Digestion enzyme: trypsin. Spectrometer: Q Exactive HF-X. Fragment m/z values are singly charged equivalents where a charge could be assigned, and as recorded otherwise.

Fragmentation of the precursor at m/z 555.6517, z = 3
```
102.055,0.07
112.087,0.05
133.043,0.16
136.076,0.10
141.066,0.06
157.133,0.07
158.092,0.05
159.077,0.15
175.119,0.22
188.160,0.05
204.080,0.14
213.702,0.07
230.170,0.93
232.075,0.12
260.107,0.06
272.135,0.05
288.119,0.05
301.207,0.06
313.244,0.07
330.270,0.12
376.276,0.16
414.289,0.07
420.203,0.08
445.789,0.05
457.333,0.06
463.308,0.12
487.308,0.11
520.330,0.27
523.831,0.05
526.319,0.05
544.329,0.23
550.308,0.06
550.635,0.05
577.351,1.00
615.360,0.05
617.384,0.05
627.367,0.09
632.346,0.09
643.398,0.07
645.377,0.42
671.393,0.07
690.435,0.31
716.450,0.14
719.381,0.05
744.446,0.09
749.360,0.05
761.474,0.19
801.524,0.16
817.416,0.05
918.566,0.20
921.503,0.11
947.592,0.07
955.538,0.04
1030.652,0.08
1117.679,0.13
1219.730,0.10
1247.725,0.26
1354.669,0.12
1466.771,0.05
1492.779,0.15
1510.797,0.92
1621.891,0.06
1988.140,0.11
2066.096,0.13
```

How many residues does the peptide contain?
Residues: 12.

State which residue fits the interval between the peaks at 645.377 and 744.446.
Measured gap 99.069 versus residue mass 99.068: a match to valine (V).

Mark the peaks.
376.276 [y1+ +K(+229.16)], 463.308 [y2+ +S], 520.330 [y3+ +G], 577.351 [y4+ +G], 690.435 [y5+ +L], 761.474 [y6+ +A], 921.503 [y7+ +C(+57.02)], 159.077 [b2+ +TG], 288.119 [b3+ +E], 645.377 [b4+ +K(+229.16)], 744.446 [b5+ +V], 141.066 [b2-H2O+], 627.367 [b4-H2O+], 617.384 [a4+], 716.450 [a5+], 526.319 [internal GEK(+229.16)-H2O], 544.329 [internal GEK(+229.16)], 643.398 [internal GEK(+229.16)V], 102.055 [immonium E], 133.043 [immonium C(cam)], 230.170 [tag ion]

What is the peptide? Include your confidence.
TGEK(+229.16)VC(+57.02)ALGGSK(+229.16) (prob. 99%)